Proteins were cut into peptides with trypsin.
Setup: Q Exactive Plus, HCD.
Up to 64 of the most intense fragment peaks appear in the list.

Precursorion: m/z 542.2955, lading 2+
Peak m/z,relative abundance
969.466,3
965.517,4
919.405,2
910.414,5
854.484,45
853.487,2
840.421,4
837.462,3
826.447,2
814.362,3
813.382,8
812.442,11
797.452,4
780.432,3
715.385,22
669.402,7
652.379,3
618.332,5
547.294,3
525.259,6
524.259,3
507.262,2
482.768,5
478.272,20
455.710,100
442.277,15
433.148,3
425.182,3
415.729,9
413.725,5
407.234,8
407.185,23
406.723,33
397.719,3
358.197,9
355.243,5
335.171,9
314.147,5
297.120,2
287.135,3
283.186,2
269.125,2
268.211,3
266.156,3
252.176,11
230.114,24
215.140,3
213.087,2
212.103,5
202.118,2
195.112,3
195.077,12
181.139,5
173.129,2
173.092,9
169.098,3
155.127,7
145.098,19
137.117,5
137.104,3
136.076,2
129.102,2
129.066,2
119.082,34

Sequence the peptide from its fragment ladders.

A precursor at m/z 542.2955 with charge 2+ means a neutral mass of 1082.576 Da.

The y ions, taken from the C-terminus, build up from water plus a proton (19.018):
y1 155.127: +136.109 = K(+8.01)
y2 268.211: +113.084 = L/I
y3 355.243: +87.032 = S
y4 442.277: +87.034 = S
y6 669.402: +227.125 = a mass that would fit A + R, or L/I + N, or Q + V
y8 854.484: +185.082 = a mass that would fit A + N, or G + Q
Subtracting the last y ion from MH+: 229.10 = a mass that would fit Q + T

b ladder, read from the N-terminal end, beginning with a proton (1.007):
b2 230.114: +229.107 = a mass that would fit Q + T
b3 287.135: +57.021 = G

Between the cleavages of b 287.135 and y 669.402, by the precursor mass: 128.05 = Q

Result: <gap 229.107>GQ<gap 227.125>SSLK[Label:13C(6)15N(2)], incomplete where a mass is shown. Leu and Ile weigh the same, so both are written L.

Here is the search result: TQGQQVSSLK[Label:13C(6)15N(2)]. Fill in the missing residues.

- TQ: calculated 229.106, observed 229.107
- QV: calculated 227.127, observed 227.125
Total: 1082.581 Da calculated, 1082.576 Da from the precursor.

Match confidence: 0.99
Peak annotations:
ion	m/z
y_1-H2O	137.117
y_1	155.127
a_2	202.118
b_2-H2O	212.103
b_2-NH3	213.087
b_2	230.114
y_2	268.211
b_3-H2O	269.125
b_3	287.135
int. QGQ	314.147
y_3	355.243
y_4	442.277
y_9-H2O^2+	482.768
y_6-NH3	652.379
y_6	669.402
y_7-NH3	780.432
y_8-NH3	837.462
y_8	854.484
y_9-NH3	965.517